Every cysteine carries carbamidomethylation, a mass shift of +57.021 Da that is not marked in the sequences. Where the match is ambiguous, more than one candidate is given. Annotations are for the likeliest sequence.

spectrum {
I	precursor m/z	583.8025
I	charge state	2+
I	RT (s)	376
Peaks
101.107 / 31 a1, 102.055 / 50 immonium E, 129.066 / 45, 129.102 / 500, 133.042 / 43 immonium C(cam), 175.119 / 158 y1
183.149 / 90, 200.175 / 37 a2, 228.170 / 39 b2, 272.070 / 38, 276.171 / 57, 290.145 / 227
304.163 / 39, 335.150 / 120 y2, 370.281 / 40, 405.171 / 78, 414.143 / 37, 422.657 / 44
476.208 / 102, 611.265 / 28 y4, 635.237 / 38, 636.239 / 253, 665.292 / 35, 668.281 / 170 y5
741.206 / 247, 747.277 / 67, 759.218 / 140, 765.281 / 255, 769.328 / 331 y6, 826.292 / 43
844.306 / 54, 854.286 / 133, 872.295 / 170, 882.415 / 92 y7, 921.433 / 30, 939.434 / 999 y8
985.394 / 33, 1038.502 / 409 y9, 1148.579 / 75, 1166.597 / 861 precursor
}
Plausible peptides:
1) KVGLTGFECR (prob. 99%)
PTMs: only the fixed ones
Formula: C50H83N15O15S
Monoisotopic mass: 1165.5914 Da
Error: -0.8 ppm
Cleavages seen: 8 of 9
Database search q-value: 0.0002
Neutral mass: 1165.590 Da

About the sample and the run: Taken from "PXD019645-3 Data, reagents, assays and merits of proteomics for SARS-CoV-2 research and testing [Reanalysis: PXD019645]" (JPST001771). Recorded for this sample: material: cells. Protease: trypsin. Instrument used: Orbitrap Fusion Lumos.